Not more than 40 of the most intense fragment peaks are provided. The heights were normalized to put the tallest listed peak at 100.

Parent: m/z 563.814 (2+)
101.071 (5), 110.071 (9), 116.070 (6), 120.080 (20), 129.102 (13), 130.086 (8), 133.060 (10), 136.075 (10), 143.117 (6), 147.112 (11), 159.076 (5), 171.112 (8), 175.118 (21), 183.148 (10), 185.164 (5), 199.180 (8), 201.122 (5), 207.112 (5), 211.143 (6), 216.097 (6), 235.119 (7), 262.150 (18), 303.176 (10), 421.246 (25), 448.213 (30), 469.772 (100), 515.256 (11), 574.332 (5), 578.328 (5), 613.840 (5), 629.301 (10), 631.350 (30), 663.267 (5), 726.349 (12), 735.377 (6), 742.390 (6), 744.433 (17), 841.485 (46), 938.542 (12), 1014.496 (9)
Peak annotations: y1 (175.118); y5 (574.332); y6 (631.350); y7 (744.433); y8 (841.485); y8++ (421.246); y9 (938.542); y9++ (469.772); internal-LG-CO (143.117); internal-GT (159.076); internal-LG (171.112); internal-PL-CO (183.148); internal-PL (211.143)
Hits:
  STPPLGTANLR (0.99)
Calculated monoisotopic mass: 1125.6142 Da
Backbone bonds with an ion: 6 of 10
Organism: Vibrio cholerae
Residues whose order the peaks leave open: S1-T2, T7-L10

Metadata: The sample was prepared from Vibrio cholerae O1 biovar El Tor str. N16961. Sample details: material: cell lysate immunoprecipitate; genotype: wild type with SPA-tagged vcdP over-expression plasmid; treatment: anti-FLAG pull-down; medium: LB; time: mid-log phase. Digestion protease: trypsin. Setup: Q Exactive Plus, HCD.